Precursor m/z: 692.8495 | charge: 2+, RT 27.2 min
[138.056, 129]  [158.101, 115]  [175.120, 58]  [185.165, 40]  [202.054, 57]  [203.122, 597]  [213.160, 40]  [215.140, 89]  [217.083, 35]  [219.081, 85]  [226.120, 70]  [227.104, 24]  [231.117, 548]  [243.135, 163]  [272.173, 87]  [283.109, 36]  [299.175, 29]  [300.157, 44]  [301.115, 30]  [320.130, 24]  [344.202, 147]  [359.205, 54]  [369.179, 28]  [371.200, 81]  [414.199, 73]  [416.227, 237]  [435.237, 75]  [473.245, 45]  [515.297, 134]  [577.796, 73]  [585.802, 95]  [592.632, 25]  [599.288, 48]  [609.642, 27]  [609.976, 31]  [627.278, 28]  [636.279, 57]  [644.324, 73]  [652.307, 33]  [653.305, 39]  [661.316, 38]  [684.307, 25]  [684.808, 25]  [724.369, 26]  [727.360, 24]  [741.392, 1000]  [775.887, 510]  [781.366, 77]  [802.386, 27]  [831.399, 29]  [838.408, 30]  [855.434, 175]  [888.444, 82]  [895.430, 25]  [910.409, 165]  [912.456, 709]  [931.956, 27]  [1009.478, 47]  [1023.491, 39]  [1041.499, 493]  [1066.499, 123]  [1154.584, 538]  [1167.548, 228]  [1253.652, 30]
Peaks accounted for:
y1 +R	175.120
y2 +P	272.173
y3 +S	359.205
y4 +G	416.227
y5 +V	515.297
y7 +PE	741.392
y7²⁺	371.200
y8 +N	855.434
y9 +G	912.456
y10 +E	1041.499
y11 +L	1154.584
y11²⁺	577.796
y12 +V	1253.652
b2 +MV	231.117
b3 +L	344.202
b4 +E	473.245
y7-NH3	724.369
y8-NH3	838.408
y9-NH3	895.430
y10-H2O	1023.491
b6-NH3	627.278
b10-NH3	1009.478
a2	203.122
int. VL-CO	185.165
int. VL	213.160
int. LE-CO	215.140
int. PE	227.104
int. LE	243.135
int. LEG	300.157
int. EGN	301.115
int. LEGN	414.199
Rank 1: MVLEGNPEVGSPR (prob. 99%)
Monoisotopic mass: 1383.6816 Da
Precursor mass error: +2.0 ppm
Share of listed intensity explained: 70%
Precursor neutral mass: 1383.684 Da
Order not shown by the fragments: P7-E8

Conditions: Organism of origin: Homo sapiens. Protein cleavage by trypsin. The technique used to fragment the peptides was HCD.